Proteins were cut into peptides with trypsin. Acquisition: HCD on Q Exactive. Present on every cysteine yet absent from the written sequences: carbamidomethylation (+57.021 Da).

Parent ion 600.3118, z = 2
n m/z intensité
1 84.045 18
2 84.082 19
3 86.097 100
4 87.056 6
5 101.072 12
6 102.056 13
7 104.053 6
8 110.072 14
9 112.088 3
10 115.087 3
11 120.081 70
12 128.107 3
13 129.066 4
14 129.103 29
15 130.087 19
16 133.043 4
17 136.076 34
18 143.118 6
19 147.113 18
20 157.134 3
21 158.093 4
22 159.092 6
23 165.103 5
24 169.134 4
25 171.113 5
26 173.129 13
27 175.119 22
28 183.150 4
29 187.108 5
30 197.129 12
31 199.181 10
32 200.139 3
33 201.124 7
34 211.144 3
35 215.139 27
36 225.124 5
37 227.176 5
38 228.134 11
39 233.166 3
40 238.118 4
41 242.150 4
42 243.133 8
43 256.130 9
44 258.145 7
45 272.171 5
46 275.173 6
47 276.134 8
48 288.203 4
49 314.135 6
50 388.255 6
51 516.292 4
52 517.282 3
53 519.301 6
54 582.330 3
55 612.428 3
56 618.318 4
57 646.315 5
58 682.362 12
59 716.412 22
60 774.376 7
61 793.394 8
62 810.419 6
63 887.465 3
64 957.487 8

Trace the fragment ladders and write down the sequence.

Given a precursor m/z of 600.3118 and a charge of 2+, the neutral mass equals 1198.609 Da.

Series: y; read from: C-terminus; start: water plus a proton (19.018):
y1 147.113: +128.095 = K
y2 275.173: +128.060 = Q
y3 388.255: +113.082 = L/I
y4 519.301: +131.046 = M
y5 682.362: +163.061 = Y
y6 810.419: +128.057 = Q
y7 957.487: +147.068 = F
From the final y ion to the full peptide (MH+): 242.13 = a gap that could be E + L/I, or K + N

From these steps alone: <242.13>FQYMLQK. L is written for L/I.

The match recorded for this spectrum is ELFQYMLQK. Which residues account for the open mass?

242.13 = EL (calculated 242.127)
Calculated mass 1198.606 Da; observed 1198.609 Da.

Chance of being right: 99%
Peak assignments:
ion	m/z
y1 +K	147.113
y2 +Q	275.173
y3 +L	388.255
y4 +M	519.301
y5 +Y	682.362
y6 +Q	810.419
y7 +F	957.487
b2 +EL	243.133
y1-H2O	129.103
y1-NH3	130.087
y2-NH3	258.145
y6-NH3	793.394
b2-H2O	225.124
a1	102.056
a2	215.139
int. LQ	242.150
int. FQ	276.134
immonium E-H2O	84.045
immonium K-NH3	84.082
immonium L/I	86.097
immonium Q	101.072
immonium M	104.053
immonium F	120.081
immonium Y	136.076